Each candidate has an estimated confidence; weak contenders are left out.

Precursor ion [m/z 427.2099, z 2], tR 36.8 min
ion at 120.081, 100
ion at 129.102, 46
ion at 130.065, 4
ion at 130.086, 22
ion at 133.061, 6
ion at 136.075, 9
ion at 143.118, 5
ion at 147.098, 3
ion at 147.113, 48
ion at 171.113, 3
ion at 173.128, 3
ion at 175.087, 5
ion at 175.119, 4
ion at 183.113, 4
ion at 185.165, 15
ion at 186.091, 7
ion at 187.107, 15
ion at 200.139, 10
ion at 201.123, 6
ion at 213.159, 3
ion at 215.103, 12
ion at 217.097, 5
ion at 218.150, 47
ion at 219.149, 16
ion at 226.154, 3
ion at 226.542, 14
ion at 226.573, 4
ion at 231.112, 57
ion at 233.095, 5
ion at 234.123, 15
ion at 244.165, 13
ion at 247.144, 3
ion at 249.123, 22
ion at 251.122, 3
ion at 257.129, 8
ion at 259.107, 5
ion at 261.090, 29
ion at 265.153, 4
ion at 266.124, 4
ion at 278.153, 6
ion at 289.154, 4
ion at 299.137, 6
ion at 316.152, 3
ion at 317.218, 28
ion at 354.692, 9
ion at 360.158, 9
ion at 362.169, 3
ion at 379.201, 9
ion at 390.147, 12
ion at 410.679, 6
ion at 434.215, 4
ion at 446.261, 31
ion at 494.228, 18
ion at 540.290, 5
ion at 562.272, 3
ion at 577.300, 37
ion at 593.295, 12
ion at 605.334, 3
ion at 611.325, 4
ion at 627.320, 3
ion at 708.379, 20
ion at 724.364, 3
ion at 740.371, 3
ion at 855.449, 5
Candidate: EFMEVAK
Match confidence: confident, 99%
Not ruled out: none in contention
Mods: none
Calculated mass: 852.4051 Da
Precursor error: +0.1 ppm
Cleavages seen: 6 of 6
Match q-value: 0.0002
Protein's organism: Fervidobacterium pennivorans
Peak assignments:
| m/z | ion |
|---|---|
| 120.081 | immonium F |
| 129.102 | y1-H2O |
| 130.086 | y1-NH3 |
| 143.118 | internal VA-CO |
| 147.113 | y1 |
| 171.113 | internal VA |
| 200.139 | y2-H2O |
| 201.123 | y2-NH3 |
| 218.150 | y2 |
| 233.095 | internal ME-CO |
| 249.123 | a2 |
| 259.107 | b2-H2O |
| 261.090 | internal ME |
| 289.154 | y5 2+ |
| 317.218 | y3 |
| 360.158 | internal MEV |
| 390.147 | b3-H2O |
| 446.261 | y4 |
| 577.300 | y5 |
| 724.364 | y6 |

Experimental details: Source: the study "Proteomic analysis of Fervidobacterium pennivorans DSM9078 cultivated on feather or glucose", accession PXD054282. The sample was sourced from Fervidobacterium pennivorans DSM 9078. The sample: strain: DSM 9078; genome: CP003260. Protease for the digest: trypsin. Instrument: Orbitrap Exploris 480.